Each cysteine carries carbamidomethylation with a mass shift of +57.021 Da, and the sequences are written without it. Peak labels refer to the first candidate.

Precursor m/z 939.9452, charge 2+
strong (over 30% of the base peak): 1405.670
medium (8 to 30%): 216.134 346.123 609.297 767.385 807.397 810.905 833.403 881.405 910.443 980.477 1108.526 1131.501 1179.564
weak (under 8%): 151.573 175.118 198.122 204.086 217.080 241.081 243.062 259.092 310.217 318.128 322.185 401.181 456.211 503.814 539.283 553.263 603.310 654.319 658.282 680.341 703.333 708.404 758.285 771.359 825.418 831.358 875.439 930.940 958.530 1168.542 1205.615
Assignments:
* 175.12 = y1 +R
* 609.30 = y5
* 680.34 = y6 +A
* 881.41 = y8 +SN
* 980.48 = y9 +V
* 1108.53 = y10 +Q
* 1179.56 = y11 +A
* 1405.67 = y13 +PE
* 703.33 = y13++
* 767.39 = y14++ +K
* 810.91 = y15++ +S
* 875.44 = y16++ +E
* 259.09 = b2 +[+42.0106]-SE
* 346.12 = b3 +S
* 771.36 = b7
* 241.08 = b2-H2O
* 456.21 = b4-H2O
* 553.26 = b5-H2O
* 318.13 = a3
* 930.94 = precursor-H2O++
* 198.12 = internal SK-H2O
* 216.13 = internal SK
* 217.08 = internal ES
First choice: [+42.0106]-SESKPEAQVSNAPSYSR, 0.99
Mods: acetylation on the N-terminus
Molecular formula: C78H123N23O31
Calculated mass: 1877.8755 Da
Bonds covered: 11 of 16
From protein: 3-ketoacyl-CoA synthase (LOC104247527, A0A1U7YSS7)
Protein positions: 2-18

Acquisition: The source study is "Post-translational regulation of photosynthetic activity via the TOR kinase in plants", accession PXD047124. Material from Nicotiana benthamiana was analysed. The enzyme used for digestion was trypsin. Precursors were fragmented using HCD; instrument: Q Exactive.